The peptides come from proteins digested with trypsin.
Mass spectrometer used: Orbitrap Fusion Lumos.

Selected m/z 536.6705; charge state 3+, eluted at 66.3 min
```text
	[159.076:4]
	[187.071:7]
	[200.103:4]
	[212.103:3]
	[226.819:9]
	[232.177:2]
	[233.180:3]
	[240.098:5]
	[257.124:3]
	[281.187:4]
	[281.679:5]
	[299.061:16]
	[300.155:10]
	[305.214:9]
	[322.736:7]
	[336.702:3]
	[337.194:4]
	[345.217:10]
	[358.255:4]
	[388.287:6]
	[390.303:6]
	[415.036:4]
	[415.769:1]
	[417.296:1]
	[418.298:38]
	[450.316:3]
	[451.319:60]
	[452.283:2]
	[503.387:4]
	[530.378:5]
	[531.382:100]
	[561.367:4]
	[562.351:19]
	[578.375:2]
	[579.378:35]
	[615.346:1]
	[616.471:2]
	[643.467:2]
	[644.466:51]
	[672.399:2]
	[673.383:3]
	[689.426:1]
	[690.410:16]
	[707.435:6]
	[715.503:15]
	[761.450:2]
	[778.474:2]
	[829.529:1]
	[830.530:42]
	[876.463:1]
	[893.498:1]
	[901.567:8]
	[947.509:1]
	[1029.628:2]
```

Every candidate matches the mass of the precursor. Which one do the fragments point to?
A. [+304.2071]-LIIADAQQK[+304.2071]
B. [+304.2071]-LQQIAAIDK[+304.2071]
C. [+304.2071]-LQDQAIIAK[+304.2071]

A ([+304.2071]-LIIADAQQK[+304.2071]).

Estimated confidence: 99%
Identified fragments: 451.319 (y1) | 579.378 (y2) | 707.435 (y3) | 778.474 (y4) | 893.498 (y5) | 418.298 (b1) | 531.382 (b2) | 644.466 (b3) | 715.503 (b4) | 830.530 (b5) | 901.567 (b6) | 1029.628 (b7) | 561.367 (y2-18) | 562.351 (y2-17) | 281.679 (y2-17^2+) | 689.426 (y3-18) | 690.410 (y3-17) | 761.450 (y4-17) | 947.509 (y6-17) | 390.303 (a1) | 503.387 (a2) | 616.471 (a3) | 159.076 (internal AD-28) | 187.071 (internal AD) | 200.103 (internal AQ) | 257.124 (internal QQ) | 300.155 (internal IAD) | 305.214 (intact tag)